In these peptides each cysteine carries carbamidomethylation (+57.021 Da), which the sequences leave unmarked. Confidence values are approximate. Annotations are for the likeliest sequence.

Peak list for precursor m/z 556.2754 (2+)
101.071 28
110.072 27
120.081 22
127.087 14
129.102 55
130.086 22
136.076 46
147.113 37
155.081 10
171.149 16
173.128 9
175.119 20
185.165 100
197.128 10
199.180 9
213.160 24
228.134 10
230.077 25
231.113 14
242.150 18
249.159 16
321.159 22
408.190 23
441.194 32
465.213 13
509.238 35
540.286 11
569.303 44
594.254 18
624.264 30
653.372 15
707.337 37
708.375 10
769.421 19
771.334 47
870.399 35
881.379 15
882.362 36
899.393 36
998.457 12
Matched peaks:
y1 +K 147.113
y4 +CSA 465.213
y5 +E 594.254
y6 +L 707.337
y7 +Y 870.399
b3 +GAL 242.150
y1-H2O 129.102
y1-NH3 130.086
a2 101.071
imm. Y 136.076
What it could be:
1) GALYLECSAK	almost certain
Modified residues: only the fixed ones; Chemical formula: C48H78N12O16S; Theoretical neutral mass: 1110.5379 Da; Error: -1.5 ppm; Bonds covered: 5 of 9; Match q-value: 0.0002; From protein: Rho-related GTP-binding protein RhoF (Rhof, Q8BYP3); Position in protein: 167-176; Taxon: Mus musculus; Observed mass: 1110.536 Da

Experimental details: Sample origin: Mus musculus. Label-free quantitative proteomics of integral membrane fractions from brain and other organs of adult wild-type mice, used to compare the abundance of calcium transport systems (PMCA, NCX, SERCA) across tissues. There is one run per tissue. Sample conditions: genotype: wild type; material: lung; extract: integral membrane fraction (carbonate-extracted); time: adult. Enzymatic digestion was performed using trypsin.